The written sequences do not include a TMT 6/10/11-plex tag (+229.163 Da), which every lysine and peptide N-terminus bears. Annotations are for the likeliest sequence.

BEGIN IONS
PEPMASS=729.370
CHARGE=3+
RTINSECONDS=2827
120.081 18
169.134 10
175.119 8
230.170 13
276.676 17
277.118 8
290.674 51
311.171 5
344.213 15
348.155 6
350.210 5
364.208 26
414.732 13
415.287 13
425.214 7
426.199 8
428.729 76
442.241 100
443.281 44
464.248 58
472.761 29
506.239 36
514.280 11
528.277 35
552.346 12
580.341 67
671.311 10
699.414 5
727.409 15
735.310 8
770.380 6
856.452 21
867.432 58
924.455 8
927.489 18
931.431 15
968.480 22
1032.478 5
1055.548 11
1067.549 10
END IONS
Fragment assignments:
mz,ion
175.12,y1
506.24,y4
735.31,y6
931.43,y8
1032.48,y9
344.21,b1
443.28,b2
580.34,b3
290.67,b3(2+)
727.41,b4
364.21,b4(2+)
856.45,b5
428.73,b5(2+)
927.49,b6
464.25,b6(2+)
1055.55,b7
528.28,b7(2+)
442.24,y4-64
671.31,y6-64
770.38,y7-64
867.43,y8-64
968.48,y9-64
1067.55,y10-64
924.46,b15-17(2+)
415.29,a2
552.35,a3
699.41,a4
277.12,FE internal
311.17,PVN internal
348.16,FEA internal
426.20,PVND internal
120.08,imm F
230.17,cleaved tag
Peptide matches: {"NVHFEAQVTPVNDPSM[Oxidation]R": 0.99}
Modified residues: oxidation on M16; Intensity explained: 90%; Backbone bonds with an ion: 12 of 16; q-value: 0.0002; Source protein: Titin (sls, Q9I7U4); Measured neutral mass: 2185.088 Da; Order taken from the database: P10-V11, N12-D13, P14-M16

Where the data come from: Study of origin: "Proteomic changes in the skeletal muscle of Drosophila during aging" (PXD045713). The sample under study is from Drosophila melanogaster. Protein cleavage by trypsin. For these measurements the instrument was Orbitrap Fusion and fragmentation was done by HCD.